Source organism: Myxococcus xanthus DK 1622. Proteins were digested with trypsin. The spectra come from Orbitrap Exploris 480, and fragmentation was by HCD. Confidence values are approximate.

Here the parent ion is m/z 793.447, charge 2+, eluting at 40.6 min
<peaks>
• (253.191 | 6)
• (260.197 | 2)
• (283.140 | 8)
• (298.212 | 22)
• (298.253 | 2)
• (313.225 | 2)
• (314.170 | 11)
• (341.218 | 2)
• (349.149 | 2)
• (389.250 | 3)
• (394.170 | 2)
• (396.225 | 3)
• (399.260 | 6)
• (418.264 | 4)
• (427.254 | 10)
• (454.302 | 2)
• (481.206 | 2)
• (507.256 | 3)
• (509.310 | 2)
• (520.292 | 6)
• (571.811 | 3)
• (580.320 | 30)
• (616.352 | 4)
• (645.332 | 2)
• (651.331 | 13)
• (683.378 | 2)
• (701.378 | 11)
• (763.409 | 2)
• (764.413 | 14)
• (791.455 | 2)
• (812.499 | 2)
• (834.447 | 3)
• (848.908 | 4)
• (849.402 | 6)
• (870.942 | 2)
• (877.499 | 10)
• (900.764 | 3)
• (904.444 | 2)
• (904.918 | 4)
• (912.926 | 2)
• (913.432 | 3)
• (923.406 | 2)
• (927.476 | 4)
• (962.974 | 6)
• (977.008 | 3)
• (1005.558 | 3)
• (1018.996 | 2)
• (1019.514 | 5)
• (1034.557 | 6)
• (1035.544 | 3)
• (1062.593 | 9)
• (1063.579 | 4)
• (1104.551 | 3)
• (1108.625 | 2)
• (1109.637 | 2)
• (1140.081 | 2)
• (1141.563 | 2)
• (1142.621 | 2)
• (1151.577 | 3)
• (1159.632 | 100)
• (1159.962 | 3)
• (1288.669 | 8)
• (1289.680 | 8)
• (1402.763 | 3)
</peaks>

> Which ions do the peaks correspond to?
389.250 is y3 +TIR, 520.292 is y4 +M, 651.331 is y5 +M, 764.413 is y6 +L, 877.499 is y7 +L, 1005.558 is y8 +Q, 1159.632 is y10 +PG, 580.320 is y10^2, 1288.669 is y11 +E, 701.378 is y12^2 +L, 298.212 is b3 +IAL, 427.254 is b4 +E, 571.811 is y10-17^2, 399.260 is a4, 283.140 is int(PGQ), 314.170 is int(ALE), 396.225 is int(PGQL), 509.310 is int(PGQLL), 1289.680 is y11+i

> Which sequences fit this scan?
IALEPGQLLMMTIR (near certain)

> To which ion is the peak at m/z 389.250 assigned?
The peak at m/z 389.250 comes from y3, that is, the last 3 residues (TIR), charge 1+.

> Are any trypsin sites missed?
No missed sites.